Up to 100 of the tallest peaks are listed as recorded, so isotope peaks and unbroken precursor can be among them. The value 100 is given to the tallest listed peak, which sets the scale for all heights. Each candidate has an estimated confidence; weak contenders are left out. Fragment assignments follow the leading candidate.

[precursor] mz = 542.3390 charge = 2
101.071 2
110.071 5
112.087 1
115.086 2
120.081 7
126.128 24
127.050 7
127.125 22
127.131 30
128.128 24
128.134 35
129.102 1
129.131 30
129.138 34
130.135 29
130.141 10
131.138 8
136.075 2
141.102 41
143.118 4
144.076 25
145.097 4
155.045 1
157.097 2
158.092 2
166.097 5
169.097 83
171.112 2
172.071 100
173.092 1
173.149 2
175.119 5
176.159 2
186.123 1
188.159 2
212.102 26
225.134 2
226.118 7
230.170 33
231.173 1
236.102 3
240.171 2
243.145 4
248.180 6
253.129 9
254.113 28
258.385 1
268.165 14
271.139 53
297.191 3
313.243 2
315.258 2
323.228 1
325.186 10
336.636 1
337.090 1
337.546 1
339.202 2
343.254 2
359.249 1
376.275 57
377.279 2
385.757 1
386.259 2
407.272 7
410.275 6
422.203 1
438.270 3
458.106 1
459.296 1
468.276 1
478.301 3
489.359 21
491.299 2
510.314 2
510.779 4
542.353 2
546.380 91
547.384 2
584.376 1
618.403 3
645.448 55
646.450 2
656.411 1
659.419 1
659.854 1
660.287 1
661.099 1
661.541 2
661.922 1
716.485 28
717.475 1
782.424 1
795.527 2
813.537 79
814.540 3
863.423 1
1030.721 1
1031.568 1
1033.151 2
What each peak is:
376.275: y(1)
489.359: y(2)
546.380: y(3)
645.448: y(4)
323.228: y(4)^2
716.485: y(5)
813.537: y(6)
407.272: y(6)^2
172.071: b(2)
271.139: b(3)
359.249: y(1)-17
155.045: b(2)-17
253.129: b(3)-18
254.113: b(3)-17
422.203: b(5)-17
144.076: a(2)
243.145: a(3)
129.102: int(GV-28)
141.102: int(PA-28)
143.118: int(AV-28)
157.097: int(GV)
169.097: int(PA)
171.112: int(AV)
268.165: int(VPA)
325.186: int(GVPA)
438.270: int(PAVGL)
230.170: whole tag
126.128: tag reporter
127.125: tag reporter
127.131: tag reporter
128.128: tag reporter
128.134: tag reporter
129.131: tag reporter
129.138: tag reporter
130.135: tag reporter
130.141: tag reporter
131.138: tag reporter
231.173: whole tag iso1
377.279: y(1) iso1
547.384: y(3) iso1
646.450: y(4) iso1
814.540: y(6) iso1
Suggested sequence: NGVPAVGLK[TMT6plex]
Confidence: very strong
Could also be: none in contention
Matched intensity: 86%
Bonds covered: 7 of 8
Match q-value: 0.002
Taxon: Mus musculus

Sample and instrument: The sample derives from Mus musculus. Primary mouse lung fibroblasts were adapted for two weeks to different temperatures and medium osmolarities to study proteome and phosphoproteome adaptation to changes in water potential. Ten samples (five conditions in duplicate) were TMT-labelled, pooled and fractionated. Sample details: material: primary lung fibroblasts; tmt channels: control, hypoosmotic, hyperosmotic, low temperature, high temperature (duplicates) mixed in one run. The peptides result from digestion with trypsin. Run on Q Exactive, fragmented with HCD.